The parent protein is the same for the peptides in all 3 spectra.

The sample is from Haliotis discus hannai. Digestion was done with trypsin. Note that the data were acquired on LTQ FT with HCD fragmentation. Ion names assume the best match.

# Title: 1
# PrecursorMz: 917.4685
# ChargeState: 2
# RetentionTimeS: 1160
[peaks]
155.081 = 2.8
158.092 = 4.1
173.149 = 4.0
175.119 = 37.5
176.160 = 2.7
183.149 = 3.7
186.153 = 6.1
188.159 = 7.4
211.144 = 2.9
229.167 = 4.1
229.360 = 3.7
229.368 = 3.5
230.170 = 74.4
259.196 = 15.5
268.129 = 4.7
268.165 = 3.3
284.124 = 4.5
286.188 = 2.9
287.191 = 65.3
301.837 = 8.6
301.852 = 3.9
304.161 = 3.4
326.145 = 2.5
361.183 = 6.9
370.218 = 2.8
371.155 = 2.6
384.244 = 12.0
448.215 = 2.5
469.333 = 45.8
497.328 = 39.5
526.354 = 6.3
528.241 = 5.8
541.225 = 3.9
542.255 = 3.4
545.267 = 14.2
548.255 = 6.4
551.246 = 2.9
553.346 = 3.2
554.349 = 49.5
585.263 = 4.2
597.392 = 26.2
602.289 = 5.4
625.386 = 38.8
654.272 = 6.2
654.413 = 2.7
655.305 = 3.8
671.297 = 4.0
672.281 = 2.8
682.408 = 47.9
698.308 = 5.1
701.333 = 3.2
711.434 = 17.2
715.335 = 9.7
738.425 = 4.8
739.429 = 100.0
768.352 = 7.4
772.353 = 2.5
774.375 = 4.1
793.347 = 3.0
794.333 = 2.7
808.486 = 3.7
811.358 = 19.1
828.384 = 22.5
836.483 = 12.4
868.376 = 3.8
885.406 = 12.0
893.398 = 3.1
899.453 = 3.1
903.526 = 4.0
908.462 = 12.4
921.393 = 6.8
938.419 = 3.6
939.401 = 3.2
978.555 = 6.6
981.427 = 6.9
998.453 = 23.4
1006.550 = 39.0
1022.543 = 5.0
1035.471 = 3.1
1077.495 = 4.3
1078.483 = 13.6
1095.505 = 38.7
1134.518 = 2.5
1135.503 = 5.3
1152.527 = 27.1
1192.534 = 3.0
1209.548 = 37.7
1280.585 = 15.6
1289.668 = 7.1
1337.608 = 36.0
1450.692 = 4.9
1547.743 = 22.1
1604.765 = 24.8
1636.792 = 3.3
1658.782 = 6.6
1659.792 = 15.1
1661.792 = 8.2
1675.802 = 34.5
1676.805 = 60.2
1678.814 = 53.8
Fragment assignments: y1+ 175.119, y2+ 304.161, y3+ 361.183, y4+ 448.215, y5+ 545.267, y6+ 602.289, y7+ 715.335, y8+ 828.384, y9+ 885.406, y10+ 998.453, y11+ 1095.505, y11++ 548.255, y12+ 1152.527, y13+ 1209.548, y14+ 1280.585, y15+ 1337.608, y16+ 1450.692, y17+ 1547.743, y17++ 774.375, b1+ 287.191, b2+ 384.244, b3+ 497.328, b4+ 554.349, b5+ 625.386, b6+ 682.408, b7+ 739.429, b8+ 836.483, b10+ 1006.550, b13+ 1289.668, y1-NH3+ 158.092, y5-NH3+ 528.241, y6-NH3+ 585.263, y7-NH3+ 698.308, y8-NH3+ 811.358, y9-NH3+ 868.376, y10-NH3+ 981.427, y11-H2O+ 1077.495, y11-NH3+ 1078.483, y12-H2O+ 1134.518, y12-NH3+ 1135.503, a1+ 259.196, a3+ 469.333, a4+ 526.354, a5+ 597.392, a6+ 654.413, a7+ 711.434, a8+ 808.486, a10+ 978.555, p-H2O++ 908.462, int(GP) 155.081, int(PL-CO) 183.149, int(PL) 211.144, int(GPP[Oxidation]) 268.129, int(PLG) 268.165, int(P[Oxidation]GP[Oxidation]) 284.124, int(PSGE) 371.155, int(P[Oxidation]GPSGE) 541.225, int(PP[Oxidation]GP[Oxidation]P[Oxidation]G) 551.246, whole tag 230.170
Proposed peptide: [TMT6plex]-GPLGAGGPP[Oxidation]GP[Oxidation]P[Oxidation]GPSGER (confidence 0.90)

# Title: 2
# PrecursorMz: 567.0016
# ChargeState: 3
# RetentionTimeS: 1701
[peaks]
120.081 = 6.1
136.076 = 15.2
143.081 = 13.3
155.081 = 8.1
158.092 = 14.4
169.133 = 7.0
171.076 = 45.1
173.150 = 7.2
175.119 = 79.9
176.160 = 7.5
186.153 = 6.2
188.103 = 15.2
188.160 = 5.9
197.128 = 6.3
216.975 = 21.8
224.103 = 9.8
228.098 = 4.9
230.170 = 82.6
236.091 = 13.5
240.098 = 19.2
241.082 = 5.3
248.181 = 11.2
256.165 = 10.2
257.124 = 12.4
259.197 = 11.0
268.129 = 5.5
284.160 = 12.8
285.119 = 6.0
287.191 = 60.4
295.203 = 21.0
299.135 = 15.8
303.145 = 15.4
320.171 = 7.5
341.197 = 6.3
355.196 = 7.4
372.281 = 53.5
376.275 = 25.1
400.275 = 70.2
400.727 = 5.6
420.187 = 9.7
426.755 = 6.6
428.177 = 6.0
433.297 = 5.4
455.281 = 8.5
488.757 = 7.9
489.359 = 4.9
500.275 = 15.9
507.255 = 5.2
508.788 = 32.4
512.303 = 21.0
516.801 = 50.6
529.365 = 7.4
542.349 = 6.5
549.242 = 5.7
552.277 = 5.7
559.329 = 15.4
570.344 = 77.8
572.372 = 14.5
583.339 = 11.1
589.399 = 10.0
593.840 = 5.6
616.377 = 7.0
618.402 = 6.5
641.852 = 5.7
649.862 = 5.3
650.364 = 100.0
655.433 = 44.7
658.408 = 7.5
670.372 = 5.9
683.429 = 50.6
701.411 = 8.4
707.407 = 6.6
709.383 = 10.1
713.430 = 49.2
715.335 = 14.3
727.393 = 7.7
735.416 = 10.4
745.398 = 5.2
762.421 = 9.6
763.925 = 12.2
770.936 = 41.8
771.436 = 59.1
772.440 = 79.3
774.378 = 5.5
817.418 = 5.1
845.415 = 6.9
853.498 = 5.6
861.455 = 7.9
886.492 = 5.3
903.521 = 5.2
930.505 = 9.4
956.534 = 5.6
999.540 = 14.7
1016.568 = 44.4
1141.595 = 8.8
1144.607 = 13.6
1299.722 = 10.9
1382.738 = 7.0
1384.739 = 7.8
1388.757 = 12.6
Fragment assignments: y1+ 175.119, y3+ 589.399, y3++ 295.203, y6+ 903.521, y7+ 1016.568, y7++ 508.788, y9++ 593.840, y10+ 1299.722, y10++ 650.364, b1+ 287.191, b2+ 400.275, b4+ 570.344, b5+ 683.429, b7+ 853.498, y1-NH3+ 158.092, y3-NH3+ 572.372, y4-NH3+ 701.411, y6-NH3+ 886.492, y7-NH3+ 999.540, y7-NH3++ 500.275, y10-NH3++ 641.852, a1+ 259.197, a2+ 372.281, a4+ 542.349, a5+ 655.433, int(LP[Oxidation]G) 284.160, int(P[Oxidation]GQ) 299.135, int(P[Oxidation]GQE) 428.177, whole tag 230.170
Proposed peptide: [TMT6plex]-GLP[Oxidation]GLP[Oxidation]GQEGK[TMT6plex]R (confidence 0.90)

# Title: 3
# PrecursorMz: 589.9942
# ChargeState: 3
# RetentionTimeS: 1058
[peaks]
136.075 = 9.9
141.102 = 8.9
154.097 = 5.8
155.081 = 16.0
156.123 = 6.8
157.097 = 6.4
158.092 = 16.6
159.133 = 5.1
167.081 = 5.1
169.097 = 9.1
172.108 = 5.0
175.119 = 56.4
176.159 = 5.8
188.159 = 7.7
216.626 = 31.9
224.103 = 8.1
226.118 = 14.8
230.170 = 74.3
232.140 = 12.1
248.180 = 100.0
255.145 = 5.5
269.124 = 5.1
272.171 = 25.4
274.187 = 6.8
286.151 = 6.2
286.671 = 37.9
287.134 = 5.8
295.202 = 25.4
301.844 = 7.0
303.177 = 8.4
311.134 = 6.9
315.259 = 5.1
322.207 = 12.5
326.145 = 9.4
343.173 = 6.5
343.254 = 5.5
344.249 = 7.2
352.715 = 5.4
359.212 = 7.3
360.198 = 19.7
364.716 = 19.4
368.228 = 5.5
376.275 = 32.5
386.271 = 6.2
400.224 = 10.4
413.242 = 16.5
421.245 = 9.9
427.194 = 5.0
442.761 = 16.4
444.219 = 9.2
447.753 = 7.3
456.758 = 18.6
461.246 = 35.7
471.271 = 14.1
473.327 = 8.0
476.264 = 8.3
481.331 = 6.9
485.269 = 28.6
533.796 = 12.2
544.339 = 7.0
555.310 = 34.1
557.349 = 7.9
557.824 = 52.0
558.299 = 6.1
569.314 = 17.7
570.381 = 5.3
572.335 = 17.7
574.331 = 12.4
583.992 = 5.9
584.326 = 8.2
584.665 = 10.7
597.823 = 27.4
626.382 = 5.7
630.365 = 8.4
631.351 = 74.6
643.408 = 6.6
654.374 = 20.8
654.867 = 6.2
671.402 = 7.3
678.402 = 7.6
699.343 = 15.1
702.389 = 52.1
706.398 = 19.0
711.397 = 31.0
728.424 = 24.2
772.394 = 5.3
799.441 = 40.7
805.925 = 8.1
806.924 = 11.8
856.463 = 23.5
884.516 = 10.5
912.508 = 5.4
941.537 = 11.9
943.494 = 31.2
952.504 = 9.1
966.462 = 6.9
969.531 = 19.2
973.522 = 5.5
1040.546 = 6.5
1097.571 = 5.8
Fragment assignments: y1+ 175.119, y2+ 303.177, y3+ 360.198, y4+ 461.246, y5+ 574.331, y6+ 631.351, y7+ 702.389, y8+ 799.441, y8++ 400.224, y9+ 856.463, y10+ 943.494, y11+ 1040.546, y12+ 1097.571, b1+ 386.271, b3+ 572.335, b3++ 286.671, b4+ 671.402, b5+ 728.424, b5++ 364.716, b6++ 413.242, b7+ 912.508, b7++ 456.758, b8+ 969.531, b8++ 485.269, b9++ 533.796, b10++ 569.314, b11++ 597.823, y1-NH3+ 158.092, y2-NH3+ 286.151, y3-NH3+ 343.173, y4-NH3+ 444.219, b3-NH3+ 555.310, b5-NH3+ 711.397, b7-H2O++ 447.753, b8-NH3+ 952.504, b8-H2O++ 476.264, a3+ 544.339, a4+ 643.408, a7+ 884.516, a8+ 941.537, p-H2O+++ 583.992, int(PA-CO) 141.102, int(GP) 155.081, int(VG) 157.097, int(PA) 169.097, int(GPA) 226.118, int(TGQ-H2O) 269.124, int(TGQ) 287.134, whole tag 230.170, p-H2O+++ iso1 584.326, p-H2O+++ iso2 584.665
Proposed peptide: [TMT6plex]-RGEVGPSGPAGLTGQR (confidence 0.99)

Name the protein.
Type I collagen (A0A3G1ZIU1).

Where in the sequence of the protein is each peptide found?
GLPGLPGQEGKR (394-405), GPLGAGGPPGPPGPSGER (406-423), RGEVGPSGPAGLTGQR (1005-1020).

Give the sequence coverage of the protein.
They cover 3% of the protein, 46 of its 1378 residues.